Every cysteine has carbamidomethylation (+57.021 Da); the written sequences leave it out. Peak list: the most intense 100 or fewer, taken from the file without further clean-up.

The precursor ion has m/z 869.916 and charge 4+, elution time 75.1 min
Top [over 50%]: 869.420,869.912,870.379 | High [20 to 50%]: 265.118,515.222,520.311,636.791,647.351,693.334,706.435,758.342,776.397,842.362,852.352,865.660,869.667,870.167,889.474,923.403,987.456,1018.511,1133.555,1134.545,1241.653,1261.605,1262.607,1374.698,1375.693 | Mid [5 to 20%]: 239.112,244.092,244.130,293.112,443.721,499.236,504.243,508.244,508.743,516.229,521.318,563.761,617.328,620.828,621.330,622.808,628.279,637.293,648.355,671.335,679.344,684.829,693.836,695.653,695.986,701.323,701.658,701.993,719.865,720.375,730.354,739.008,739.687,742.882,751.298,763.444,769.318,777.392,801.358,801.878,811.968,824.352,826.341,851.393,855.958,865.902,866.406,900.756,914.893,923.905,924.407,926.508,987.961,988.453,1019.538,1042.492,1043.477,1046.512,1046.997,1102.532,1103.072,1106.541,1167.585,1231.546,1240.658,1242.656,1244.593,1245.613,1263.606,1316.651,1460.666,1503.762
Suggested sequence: RDAGDKDKEQELSEEDKQLQDELEMLVER picked at isotope +1
Reliability: fairly high, 90%
Competing matches: -
Formula: C142H235N41O58S | Calculated monoisotopic mass: 3474.6420 Da | Share of listed intensity explained: 54% | Bond coverage: 18 of 28 | Protein's organism: Homo sapiens | Neutral mass: 3475.635 Da (M+1 peak) | Order not shown by the fragments: R1-D2, A3-D5, K6-D7, Q10-E11, S13-E14, M25-R29
Fragment assignments:
internal-QD 244.092
internal-DK 244.130
b8^2 443.721
b9-H2O^2 499.236
b9^2 508.244
b9^2 M+1 508.743
b5 515.222
b5 M+1 516.229
b10-NH3^2 563.761
b11-NH3^2 628.279
b11^2 636.791
b11^2 M+1 637.293
y5 647.351
y5 M+1 648.355
y11-NH3^2 679.344
b12-NH3^2 684.829
b12^2 693.334
b12^2 M+1 693.836
b18^3 701.323
b18^3 M+1 701.658
b18^3 M+2 701.993
b19^3 739.008
y12-H2O^2 742.882
b7 758.342
y6 776.397
b14^2 801.358
y27^4 801.878
b15^2 865.902
b15^2 M+1 866.406
parent^4 869.667
parent^4 M+1 869.912
parent^4 M+2 870.167
y7 889.474
b23^3 900.756
b16-NH3^2 914.893
b16^2 923.403
b16^2 M+1 923.905
b16^2 M+2 924.407
b17^2 987.456
b17^2 M+1 987.961
y8 1018.511
b18-H2O^2 1042.492
y18^2 1102.532
y9 1133.555
y10-NH3 1244.593
y10 1261.605
y10 M+1 1262.607
y10 M+2 1263.606
y11 1374.698
y11 M+1 1375.693

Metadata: The biological source of the sample is Homo sapiens. Conditions of this sample: clinical group: rheumatoid arthritis; material: CD4+ T cells; method: LC-MS/MS Q Exactive. Digestion of the proteins employed trypsin. Precursors were fragmented using HCD.